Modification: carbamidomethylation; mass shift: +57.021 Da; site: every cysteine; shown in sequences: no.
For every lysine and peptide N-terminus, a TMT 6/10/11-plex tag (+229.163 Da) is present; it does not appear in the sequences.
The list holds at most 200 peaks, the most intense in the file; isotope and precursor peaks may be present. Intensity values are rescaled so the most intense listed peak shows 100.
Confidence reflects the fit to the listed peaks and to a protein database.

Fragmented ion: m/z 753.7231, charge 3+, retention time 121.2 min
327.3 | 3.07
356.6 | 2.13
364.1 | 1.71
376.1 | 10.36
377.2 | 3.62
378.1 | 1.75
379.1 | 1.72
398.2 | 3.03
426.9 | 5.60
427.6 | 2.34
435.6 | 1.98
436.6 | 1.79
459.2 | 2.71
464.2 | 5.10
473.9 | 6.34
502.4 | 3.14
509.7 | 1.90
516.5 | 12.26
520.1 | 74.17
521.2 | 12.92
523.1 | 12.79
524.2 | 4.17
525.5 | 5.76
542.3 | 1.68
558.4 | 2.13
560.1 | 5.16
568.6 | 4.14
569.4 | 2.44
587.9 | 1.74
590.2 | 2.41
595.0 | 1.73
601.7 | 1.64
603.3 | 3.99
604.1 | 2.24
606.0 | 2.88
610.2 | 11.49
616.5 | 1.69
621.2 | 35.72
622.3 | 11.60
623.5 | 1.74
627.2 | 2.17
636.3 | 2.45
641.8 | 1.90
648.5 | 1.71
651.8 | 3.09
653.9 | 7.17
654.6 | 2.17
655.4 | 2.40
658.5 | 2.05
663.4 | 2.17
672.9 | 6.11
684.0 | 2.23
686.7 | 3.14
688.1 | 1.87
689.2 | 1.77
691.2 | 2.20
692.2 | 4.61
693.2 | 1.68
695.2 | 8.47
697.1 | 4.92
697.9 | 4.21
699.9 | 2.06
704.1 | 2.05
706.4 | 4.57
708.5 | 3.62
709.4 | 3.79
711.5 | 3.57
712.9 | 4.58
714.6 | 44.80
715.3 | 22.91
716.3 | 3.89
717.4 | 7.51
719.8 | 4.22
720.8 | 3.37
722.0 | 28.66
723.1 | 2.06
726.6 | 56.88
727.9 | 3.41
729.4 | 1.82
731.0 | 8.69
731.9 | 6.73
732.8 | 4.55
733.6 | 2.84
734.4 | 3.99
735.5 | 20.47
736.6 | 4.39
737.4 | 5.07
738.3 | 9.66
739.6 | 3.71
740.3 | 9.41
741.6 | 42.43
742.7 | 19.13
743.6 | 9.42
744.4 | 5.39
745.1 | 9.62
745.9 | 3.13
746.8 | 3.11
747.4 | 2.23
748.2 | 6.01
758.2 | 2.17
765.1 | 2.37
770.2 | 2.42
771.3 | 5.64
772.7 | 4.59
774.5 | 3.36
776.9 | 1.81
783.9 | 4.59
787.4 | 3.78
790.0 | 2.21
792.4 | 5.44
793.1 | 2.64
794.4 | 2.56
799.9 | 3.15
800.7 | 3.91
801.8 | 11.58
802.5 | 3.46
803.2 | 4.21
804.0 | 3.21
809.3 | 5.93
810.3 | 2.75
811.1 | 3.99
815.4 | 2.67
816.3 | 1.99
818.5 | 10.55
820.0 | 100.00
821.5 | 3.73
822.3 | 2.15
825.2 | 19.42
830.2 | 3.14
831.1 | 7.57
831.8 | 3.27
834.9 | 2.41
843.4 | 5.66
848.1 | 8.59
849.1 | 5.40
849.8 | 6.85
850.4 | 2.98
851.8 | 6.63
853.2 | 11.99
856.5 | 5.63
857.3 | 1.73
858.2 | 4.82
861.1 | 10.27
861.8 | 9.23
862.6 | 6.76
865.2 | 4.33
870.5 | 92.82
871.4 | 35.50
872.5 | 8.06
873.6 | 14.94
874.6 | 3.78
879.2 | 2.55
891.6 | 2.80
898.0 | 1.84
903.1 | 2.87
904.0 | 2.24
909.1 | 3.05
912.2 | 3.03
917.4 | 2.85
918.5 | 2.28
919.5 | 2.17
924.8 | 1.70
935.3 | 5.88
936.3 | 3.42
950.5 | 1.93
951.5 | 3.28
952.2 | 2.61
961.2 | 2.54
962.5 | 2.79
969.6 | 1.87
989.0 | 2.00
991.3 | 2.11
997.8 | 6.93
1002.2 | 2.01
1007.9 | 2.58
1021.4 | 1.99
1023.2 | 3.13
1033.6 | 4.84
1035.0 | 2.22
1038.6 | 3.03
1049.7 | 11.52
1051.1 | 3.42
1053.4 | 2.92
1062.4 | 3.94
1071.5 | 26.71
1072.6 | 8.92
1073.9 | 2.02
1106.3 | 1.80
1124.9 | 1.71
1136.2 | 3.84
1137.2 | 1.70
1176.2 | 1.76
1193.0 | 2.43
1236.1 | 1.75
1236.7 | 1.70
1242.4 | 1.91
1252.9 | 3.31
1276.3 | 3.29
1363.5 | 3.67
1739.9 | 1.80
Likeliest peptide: FSPSSNSISSTSNLTPTFR
Conf.: 0.90
Modifications: only the fixed ones
Molecular formula: C95[13C]4H156N25[15N]O34
Precursor mass error: +4.1 ppm
Matched intensity: 28%
Cleavages seen: 6 of 18
Order not fixed by the main ion series: F1-S2, P3-S5, N6-I8, S9-N13, P16-R19
Assignments: y4 520.1 | y5 621.2 | y6 734.4 | b2 464.2 | b5 735.5 | b8 1049.7 | b14++ 820.0 | b15 1739.9 | b15++ 870.5 | b15-H2O++ 861.8 | y4 isotope 521.2 | y5 isotope 622.3 | b5 isotope 736.6

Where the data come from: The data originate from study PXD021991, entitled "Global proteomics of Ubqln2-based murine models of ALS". Organisms in this study: Homo sapiens and Mus musculus. Conditions of this sample: material: hippocampus; tmt channels: Ubqln2 knockout and wild type littermates mixed; method: TMT10-plex SPS-MS3, Orbitrap Fusion; fraction: 12. Digest: trypsin. Spectra were acquired by CID fragmentation. The fragment scans are low resolution (about ±0.5 m/z).